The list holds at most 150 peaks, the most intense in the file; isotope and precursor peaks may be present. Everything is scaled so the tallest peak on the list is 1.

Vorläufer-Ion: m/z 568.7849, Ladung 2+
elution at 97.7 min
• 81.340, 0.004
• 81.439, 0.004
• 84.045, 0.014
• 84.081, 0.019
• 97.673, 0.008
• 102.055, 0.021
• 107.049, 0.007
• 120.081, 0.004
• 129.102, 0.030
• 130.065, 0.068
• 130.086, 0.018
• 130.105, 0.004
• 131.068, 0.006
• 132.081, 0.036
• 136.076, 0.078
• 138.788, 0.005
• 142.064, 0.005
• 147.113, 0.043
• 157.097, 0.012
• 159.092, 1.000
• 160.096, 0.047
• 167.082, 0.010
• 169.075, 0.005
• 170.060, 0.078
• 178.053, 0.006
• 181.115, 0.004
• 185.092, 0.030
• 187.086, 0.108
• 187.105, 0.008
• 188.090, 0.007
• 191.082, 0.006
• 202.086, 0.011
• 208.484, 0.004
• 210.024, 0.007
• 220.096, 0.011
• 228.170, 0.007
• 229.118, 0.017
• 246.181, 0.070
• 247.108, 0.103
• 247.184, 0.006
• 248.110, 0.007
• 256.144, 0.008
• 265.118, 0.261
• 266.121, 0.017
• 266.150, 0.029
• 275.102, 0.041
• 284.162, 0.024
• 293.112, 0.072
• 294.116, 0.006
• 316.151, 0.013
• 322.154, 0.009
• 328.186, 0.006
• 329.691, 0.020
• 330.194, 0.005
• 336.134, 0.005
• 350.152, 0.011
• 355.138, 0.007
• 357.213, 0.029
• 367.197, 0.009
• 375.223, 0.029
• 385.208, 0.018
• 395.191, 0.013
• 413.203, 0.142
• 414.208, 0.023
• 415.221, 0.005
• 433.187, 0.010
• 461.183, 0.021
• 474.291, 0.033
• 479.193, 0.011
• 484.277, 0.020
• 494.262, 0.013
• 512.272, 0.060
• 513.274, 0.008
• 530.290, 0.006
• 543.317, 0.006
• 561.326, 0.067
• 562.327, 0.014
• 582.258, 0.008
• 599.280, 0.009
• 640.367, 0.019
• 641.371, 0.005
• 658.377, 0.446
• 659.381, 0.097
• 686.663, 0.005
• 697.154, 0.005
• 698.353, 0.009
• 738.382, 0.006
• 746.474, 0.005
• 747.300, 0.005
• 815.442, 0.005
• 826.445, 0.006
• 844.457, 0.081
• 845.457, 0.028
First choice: EYWPSVEVK 99%
Elemental formula: C54H77N11O16; Calculated mass: 1135.5550 Da; Share of listed intensity explained: 82%; Bonds covered: 7 of 8; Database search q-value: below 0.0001; Protein match: Uncharacterized protein (LtaPh_2706400, A0A640KK59); Precursor neutral mass: 1135.555 Da; Residues whose order the peaks leave open: E1-Y2
Assignments: imm E-H2O 84.05 | imm K-NH3 84.08 | a1 102.06 | y1-H2O 129.10 | y1-NH3 130.09 | y1-H2O iso1 130.11 | imm Y 136.08 | y1 147.11 | internal PS-CO 157.10 | imm W 159.09 | imm W iso1 160.10 | internal PS-H2O 167.08 | internal PS 185.09 | y2-H2O 228.17 | internal VE 229.12 | y2 246.18 | y2 iso1 247.18 | a2 265.12 | a2 iso1 266.12 | internal PSV-H2O 266.15 | b2-H2O 275.10 | internal PSV 284.16 | b2 293.11 | b2 iso1 294.12 | internal SVE 316.15 | internal YW-CO 322.15 | internal VEV 328.19 | y6²⁺ 329.69 | y6²⁺ iso1 330.19 | internal YW 350.15 | y3-H2O 357.21 | y3 375.22 | internal PSVE 413.20 | internal PSVE iso1 414.21 | internal SVEV 415.22 | b3-H2O 461.18 | y4 474.29 | b3 479.19 | internal PSVEV 512.27 | internal PSVEV iso1 513.27 | y5-H2O 543.32 | y5 561.33 | y5 iso1 562.33 | y6-H2O 640.37 | y6-H2O iso1 641.37 | y6 658.38 | y6 iso1 659.38 | y7-H2O 826.45 | y7 844.46 | y7 iso1 845.46

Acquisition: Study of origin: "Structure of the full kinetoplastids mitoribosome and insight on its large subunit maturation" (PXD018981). Organisms in this study: Leishmania tarentolae and Trypanosoma cruzi cruzi. Digestion of the proteins employed trypsin. Spectrometer: Q Exactive.